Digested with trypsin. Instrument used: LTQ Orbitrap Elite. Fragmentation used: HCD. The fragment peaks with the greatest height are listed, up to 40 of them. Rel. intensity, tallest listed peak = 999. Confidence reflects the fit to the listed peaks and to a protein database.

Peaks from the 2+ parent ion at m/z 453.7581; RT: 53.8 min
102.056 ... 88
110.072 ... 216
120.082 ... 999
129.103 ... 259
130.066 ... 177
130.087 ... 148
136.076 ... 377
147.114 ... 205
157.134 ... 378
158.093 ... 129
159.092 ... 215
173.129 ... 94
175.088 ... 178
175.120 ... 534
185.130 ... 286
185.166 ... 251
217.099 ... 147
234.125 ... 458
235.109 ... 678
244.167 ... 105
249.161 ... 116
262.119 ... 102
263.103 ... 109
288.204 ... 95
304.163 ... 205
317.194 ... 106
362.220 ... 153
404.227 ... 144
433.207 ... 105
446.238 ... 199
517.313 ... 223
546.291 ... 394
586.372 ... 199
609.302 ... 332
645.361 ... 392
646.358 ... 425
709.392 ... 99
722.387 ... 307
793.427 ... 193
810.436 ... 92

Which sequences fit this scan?
LALYEAAR (0.99)

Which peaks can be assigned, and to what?
* 102.06 = Imm-E
* 136.08 = Imm-Y
* 157.13 = a2
* 158.09 = y1-17
* 175.12 = y1
* 185.13 = b2
* 317.19 = y3
* 446.24 = y4
* 609.30 = y5
* 722.39 = y6
* 793.43 = y7

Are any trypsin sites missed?
No site was missed.

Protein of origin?
arginine--tRNA ligase (CAALFM_C101530CA, A0A1D8PCI5), residues 597 to 604.